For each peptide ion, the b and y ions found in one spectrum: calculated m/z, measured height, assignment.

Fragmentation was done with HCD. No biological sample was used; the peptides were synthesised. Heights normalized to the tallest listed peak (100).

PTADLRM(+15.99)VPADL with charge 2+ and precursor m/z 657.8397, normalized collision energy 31
132.102 : 9 <y1>; 199.108 : 39 <b2>; 247.129 : 28 <y2>;
270.145 : 11 <b3>; 385.172 : 17 <b4>; 401.200 : 19 <b7²⁺>;
415.219 : 96 <y4>; 450.734 : 60 <b8²⁺>; 499.260 : 22 <b9²⁺>;
534.779 : 35 <b10²⁺>; 592.292 : 66 <b11²⁺>; 654.357 : 10 <b6>;
801.392 : 13 <b7>; 817.424 : 10 <y7>; 900.461 : 100 <b8>;
930.508 : 22 <y8>; 1045.535 : 17 <y9>; 1068.551 : 15 <b10>;
1116.572 : 32 <y10>; 1183.578 : 11 <b11>; 1217.620 : 28 <y11>

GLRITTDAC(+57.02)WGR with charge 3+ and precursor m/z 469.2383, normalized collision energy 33
171.113 : 4 <b2>; 175.119 : 19 <y1>; 209.614 : 1 <y3²⁺>;
232.140 : 34 <y2>; 271.176 : 2 <b5²⁺>; 289.629 : 11 <y4²⁺>;
321.700 : 1 <b6²⁺>; 325.147 : 1 <y5²⁺>; 327.214 : 14 <b3>;
379.214 : 3 <b7²⁺>; 414.732 : 3 <b8²⁺>; 418.220 : 100 <y3>;
440.298 : 7 <b4>; 541.346 : 18 <b5>; 578.250 : 73 <y4>;
618.301 : 5 <y10²⁺>; 642.393 : 9 <b6>; 649.287 : 39 <y5>;
757.420 : 75 <b7>; 764.314 : 21 <y6>; 828.457 : 25 <b8>;
865.362 : 5 <y7>; 988.488 : 5 <b9>

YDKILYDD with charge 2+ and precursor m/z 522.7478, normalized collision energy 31
134.045 : 62 <y1>; 249.072 : 100 <y2>; 279.098 : 70 <b2>;
407.193 : 21 <b3>; 412.135 : 20 <y3>; 456.229 : 17 <b7²⁺>;
520.277 : 47 <b4>; 525.219 : 5 <y4>; 633.361 : 67 <b5>;
638.303 : 8 <y5>; 766.398 : 34 <y6>; 796.424 : 19 <b6>;
881.425 : 38 <y7>; 911.451 : 8 <b7>

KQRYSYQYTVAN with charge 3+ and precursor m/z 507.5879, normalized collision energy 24
133.061 : 100 <y1>; 204.098 : 38 <y2>; 303.166 : 2 <y3>;
477.743 : 4 <b7²⁺>; 559.275 : 10 <b8²⁺>; 609.799 : 44 <b9²⁺>;
659.333 : 76 <b10²⁺>; 694.852 : 80 <b11²⁺>; 954.479 : 1 <b7>

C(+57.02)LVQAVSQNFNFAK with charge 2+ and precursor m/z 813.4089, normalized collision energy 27
147.113 : 8 <y1>; 218.150 : 10 <y2>; 274.122 : 93 <b2>;
365.218 : 8 <y3>; 373.190 : 62 <b3>; 479.261 : 12 <y4>;
501.249 : 16 <b4>; 572.286 : 30 <b5>; 626.330 : 12 <y5>;
627.317 : 5 <y11²⁺>; 671.354 : 11 <b6>; 676.852 : 4 <y12²⁺>;
740.373 : 17 <y6>; 868.431 : 15 <y7>; 955.463 : 100 <y8>;
1054.532 : 71 <y9>; 1125.569 : 73 <y10>; 1253.627 : 67 <y11>;
1352.696 : 37 <y12>

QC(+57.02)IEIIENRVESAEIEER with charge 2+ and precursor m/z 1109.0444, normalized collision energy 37
175.119 : 91 <y1>; 289.096 : 43 <b2>; 304.162 : 100 <y2>;
402.181 : 11 <b3>; 433.204 : 9 <y3>; 531.223 : 26 <b4>;
546.288 : 40 <y4>; 666.331 : 40 <y11²⁺>; 675.331 : 6 <y5>;
833.400 : 37 <y7>; 843.936 : 26 <y14²⁺>; 962.443 : 17 <y8>;
965.000 : 6 <y16²⁺>; 1061.511 : 17 <y9>; 1156.578 : 6 <b9>;
1384.689 : 11 <b11>; 1784.885 : 6 <b15>; 1913.927 : 11 <b16>